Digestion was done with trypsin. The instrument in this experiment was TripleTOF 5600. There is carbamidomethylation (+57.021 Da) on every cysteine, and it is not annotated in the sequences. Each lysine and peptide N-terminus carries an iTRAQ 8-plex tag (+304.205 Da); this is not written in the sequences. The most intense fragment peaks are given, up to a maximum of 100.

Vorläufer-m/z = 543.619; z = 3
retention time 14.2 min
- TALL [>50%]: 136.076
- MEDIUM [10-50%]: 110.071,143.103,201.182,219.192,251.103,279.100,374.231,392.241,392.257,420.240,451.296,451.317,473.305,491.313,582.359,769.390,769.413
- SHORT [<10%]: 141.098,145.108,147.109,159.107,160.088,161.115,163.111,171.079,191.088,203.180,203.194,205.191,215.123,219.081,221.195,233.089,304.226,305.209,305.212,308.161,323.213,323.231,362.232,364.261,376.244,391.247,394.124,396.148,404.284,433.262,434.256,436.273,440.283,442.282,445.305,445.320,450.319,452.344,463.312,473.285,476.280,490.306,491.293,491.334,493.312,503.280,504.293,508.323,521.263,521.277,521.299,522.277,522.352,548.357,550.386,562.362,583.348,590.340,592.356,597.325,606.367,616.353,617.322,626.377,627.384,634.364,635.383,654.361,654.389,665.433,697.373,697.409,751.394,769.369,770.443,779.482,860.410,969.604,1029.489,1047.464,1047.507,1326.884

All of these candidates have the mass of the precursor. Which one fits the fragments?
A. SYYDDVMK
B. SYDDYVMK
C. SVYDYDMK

The answer is C, SVYDYDMK. Matching the b and y ions to the spectrum gives 4 for A, 4 for B and 8 for C.

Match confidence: confident
Fragment matches: 136.076 immonium Y, 305.212 intact tag, 392.241 b1, 394.124 int. DYD, 451.317 y1, 463.312 a2, 473.305 b2-H2O, 491.313 b2, 582.359 y2, 626.377 a3, 654.389 b3, 697.373 y3, 751.394 b4-H2O, 769.413 b4, 1029.489 b6-H2O, 1047.507 b6